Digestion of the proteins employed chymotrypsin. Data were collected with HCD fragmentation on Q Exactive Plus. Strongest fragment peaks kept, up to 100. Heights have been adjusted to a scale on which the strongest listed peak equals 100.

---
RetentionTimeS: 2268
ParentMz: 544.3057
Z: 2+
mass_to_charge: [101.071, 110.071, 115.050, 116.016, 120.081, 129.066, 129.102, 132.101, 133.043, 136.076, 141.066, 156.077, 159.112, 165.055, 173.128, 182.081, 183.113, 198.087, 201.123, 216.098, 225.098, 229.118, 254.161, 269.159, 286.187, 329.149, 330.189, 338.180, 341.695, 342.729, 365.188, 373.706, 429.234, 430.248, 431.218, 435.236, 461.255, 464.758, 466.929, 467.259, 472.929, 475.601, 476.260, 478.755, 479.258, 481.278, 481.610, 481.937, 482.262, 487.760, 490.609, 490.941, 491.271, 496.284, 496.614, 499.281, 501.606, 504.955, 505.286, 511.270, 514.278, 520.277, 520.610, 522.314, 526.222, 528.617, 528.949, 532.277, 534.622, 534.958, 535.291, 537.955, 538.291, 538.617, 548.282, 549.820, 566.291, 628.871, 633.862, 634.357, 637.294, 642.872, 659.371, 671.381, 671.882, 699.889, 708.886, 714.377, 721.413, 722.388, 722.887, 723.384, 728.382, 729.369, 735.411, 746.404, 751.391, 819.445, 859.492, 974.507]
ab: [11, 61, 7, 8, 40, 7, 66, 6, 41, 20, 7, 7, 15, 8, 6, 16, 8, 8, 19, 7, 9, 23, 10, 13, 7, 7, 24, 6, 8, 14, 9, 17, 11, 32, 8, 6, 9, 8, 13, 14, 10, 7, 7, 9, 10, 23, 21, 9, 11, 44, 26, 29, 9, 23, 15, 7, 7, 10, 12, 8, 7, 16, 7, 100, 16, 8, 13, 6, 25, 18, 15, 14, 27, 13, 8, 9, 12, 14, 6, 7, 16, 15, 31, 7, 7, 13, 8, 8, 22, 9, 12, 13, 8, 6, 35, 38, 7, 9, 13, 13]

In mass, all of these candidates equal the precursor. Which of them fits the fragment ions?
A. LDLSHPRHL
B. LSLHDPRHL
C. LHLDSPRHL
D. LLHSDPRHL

A
Tally of matched b and y ions: 16 for A, 9 for B, 9 for C and 9 for D.

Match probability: 99%
Interpreted peaks:
110.071  imm. H
132.101  y1
201.123  a2
229.118  b2
269.159  y2
330.189  y5^2
338.180  int LSH
373.706  y6^2
429.234  b4
430.248  y7^2
435.236  int LSHP
478.755  b8^2
479.258  b8^2 iso1
487.760  y8^2
505.286  y4-17
522.314  y4
548.282  b5-18
566.291  b5
659.371  y5
746.404  y6
819.445  b7
859.492  y7
974.507  y8